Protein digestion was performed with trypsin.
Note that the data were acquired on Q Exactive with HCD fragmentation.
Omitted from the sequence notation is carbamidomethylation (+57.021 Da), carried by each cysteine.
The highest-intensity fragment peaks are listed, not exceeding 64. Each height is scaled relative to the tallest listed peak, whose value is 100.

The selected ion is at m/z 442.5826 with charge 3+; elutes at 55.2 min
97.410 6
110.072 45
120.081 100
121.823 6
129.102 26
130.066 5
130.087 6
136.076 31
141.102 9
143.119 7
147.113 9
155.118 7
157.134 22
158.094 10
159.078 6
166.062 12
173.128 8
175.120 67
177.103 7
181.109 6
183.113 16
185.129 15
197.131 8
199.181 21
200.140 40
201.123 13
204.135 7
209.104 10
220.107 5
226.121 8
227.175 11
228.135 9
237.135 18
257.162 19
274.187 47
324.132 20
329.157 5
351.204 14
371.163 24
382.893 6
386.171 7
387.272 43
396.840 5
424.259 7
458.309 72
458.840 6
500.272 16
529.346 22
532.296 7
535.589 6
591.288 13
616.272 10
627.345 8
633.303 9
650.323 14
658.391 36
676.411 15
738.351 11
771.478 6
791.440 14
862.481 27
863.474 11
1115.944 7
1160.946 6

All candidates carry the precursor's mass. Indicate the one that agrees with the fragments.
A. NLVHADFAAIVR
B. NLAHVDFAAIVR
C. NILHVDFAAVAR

Answer: A
Looking at matched b and y ions, we get 11 for A, 9 for B and 2 for C.

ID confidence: almost certain
Peak assignments: 110.072 (imm H), 120.081 (imm F), 157.134 (internal AI-CO), 158.094 (y1-NH3), 175.120 (y1), 181.109 (internal HA-CO), 185.129 (internal AI), 200.140 (a2), 209.104 (internal HA), 228.135 (b2), 237.135 (internal VH), 257.162 (y2-NH3), 274.187 (y2), 324.132 (internal HAD), 387.272 (y3), 458.309 (y4), 500.272 (y9^2+), 529.346 (y5), 633.303 (b6-NH3), 650.323 (b6), 676.411 (y6), 791.440 (y7), 862.481 (y8)